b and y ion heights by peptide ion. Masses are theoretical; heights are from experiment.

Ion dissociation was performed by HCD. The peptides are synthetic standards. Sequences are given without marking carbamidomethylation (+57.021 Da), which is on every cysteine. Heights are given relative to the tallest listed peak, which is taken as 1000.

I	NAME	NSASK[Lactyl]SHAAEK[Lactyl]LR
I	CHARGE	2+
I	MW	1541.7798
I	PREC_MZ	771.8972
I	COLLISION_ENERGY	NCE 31
Mass  Intensity  assignment
175.119  889  y1
202.082  512  b2
273.119  434  b3
288.203  243  y2
360.151  198  b4
448.751  182  y7++
488.319  157  y3
492.267  223  y8++
528.241  11  b10++
560.267  292  b5
592.325  262  y9++
617.362  307  y4
635.841  434  y10++
647.299  163  b6
671.360  281  y11++
684.841  60  b12++
688.399  492  y5
714.876  203  y12++
759.436  706  y6
784.358  219  b7
855.396  155  b8
896.495  838  y7
926.433  158  b9
983.527  1000  y8
1055.475  90  b10
1183.643  134  y9
1255.591  59  b11
1270.675  361  y10
1341.712  148  y11
1428.744  9  y12

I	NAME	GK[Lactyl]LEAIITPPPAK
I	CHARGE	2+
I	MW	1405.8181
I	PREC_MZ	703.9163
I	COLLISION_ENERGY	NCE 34
Mass  Intensity  assignment
147.113  146  y1
218.150  33  y2
258.145  543  b2
315.203  64  y3
371.229  162  b3
412.255  215  y4
500.271  28  b4
509.308  1000  y5
571.309  48  b5
610.356  236  y6
684.393  37  b6
723.440  103  y7
836.524  113  y8
907.561  147  y9
1036.604  179  y10
1149.688  182  y11

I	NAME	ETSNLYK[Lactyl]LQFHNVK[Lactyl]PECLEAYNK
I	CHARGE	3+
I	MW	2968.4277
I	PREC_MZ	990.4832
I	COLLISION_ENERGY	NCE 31
Mass  Intensity  assignment
147.113  1000  y1
231.098  393  b2
261.156  925  y2
318.130  137  b3
424.219  518  y3
432.173  244  b4
495.256  712  y4
513.732  12  y8++
545.257  480  b5
624.299  703  y5
648.827  63  b10++
708.320  114  b6
711.850  79  y11++
908.436  119  b7
972.497  15  b15++
1021.520  63  b8
1117.033  35  b17++
1149.579  272  b9
1213.096  157  y18++
1355.147  325  b21++
1420.700  25  y22++
1536.736  76  y12
1547.749  107  b12

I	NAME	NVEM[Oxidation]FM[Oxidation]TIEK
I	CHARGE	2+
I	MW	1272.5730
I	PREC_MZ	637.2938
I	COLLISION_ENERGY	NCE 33
Mass  Intensity  assignment
147.113  850  y1
214.119  1000  b2
276.155  417  y2
343.161  424  b3
389.239  169  y3
392.699  91  y6++
466.217  43  y7++
490.287  413  y4
784.391  755  y6
931.426  407  y7
1060.469  827  y8

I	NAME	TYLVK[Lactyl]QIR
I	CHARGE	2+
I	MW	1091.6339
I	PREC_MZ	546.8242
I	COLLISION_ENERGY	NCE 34
Mass  Intensity  assignment
175.119  197  y1
265.118  394  b2
288.203  55  y2
308.692  13  y4++
339.197  9  b5++
358.227  45  y5++
378.202  116  b3
414.769  30  y6++
416.262  124  y3
477.271  14  b4
616.378  524  y4
715.446  669  y5
828.530  1000  y6
991.594  40  y7

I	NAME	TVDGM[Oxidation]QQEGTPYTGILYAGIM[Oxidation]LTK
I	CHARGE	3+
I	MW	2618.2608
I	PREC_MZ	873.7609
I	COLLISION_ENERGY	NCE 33
Mass  Intensity  assignment
147.113  186  y1
201.123  310  b2
248.160  191  y2
316.150  52  b3
361.245  155  y3
508.280  245  y4
520.207  53  b5
621.364  93  y5
648.266  84  b6
678.385  688  y6
749.423  709  y7
776.324  125  b7
778.923  47  y14++
829.447  51  y15++
905.367  119  b8
912.486  1000  y8
962.388  82  b9
1025.570  659  y9
1063.436  467  b10
1138.654  61  y10
1195.676  276  y11
1296.723  135  y12
1323.552  55  b12
1481.621  131  b14
1556.839  35  y14
1594.705  49  b15

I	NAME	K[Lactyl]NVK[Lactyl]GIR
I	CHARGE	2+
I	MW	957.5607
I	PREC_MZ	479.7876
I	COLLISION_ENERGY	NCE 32
Mass  Intensity  assignment
175.119  812  y1
288.203  82  y2
307.679  8  b4++
315.166  691  b2
322.708  13  y5++
336.190  3  b5++
345.224  859  y3
379.730  75  y6++
414.235  489  b3
545.341  829  y4
614.351  34  b4
644.409  1000  y5
671.372  35  b5
758.452  796  y6
784.456  31  b6

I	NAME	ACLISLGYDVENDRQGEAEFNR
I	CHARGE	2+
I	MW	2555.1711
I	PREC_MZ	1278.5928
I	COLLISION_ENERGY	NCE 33
Mass  Intensity  assignment
175.119  167  y1
232.075  207  b2
289.162  39  y2
345.159  290  b3
436.230  146  y3
458.243  46  b4
545.275  48  b5
565.273  47  y4
636.310  197  y5
658.359  18  b6
668.305  114  y11++
732.827  41  y12++
765.353  32  y6
782.361  1000  y13++
822.374  82  y7
839.874  41  y14++
921.406  31  y15++
949.917  62  y16++
950.433  146  y8
993.471  21  b9
1006.459  49  y17++
1049.975  26  y18++
1106.517  263  y19++
1106.534  263  y9
1163.059  60  y20++
1335.604  48  y11
1335.625  48  b12
1450.652  43  b13
1563.715  36  y13
1606.753  22  b14
1920.876  70  b17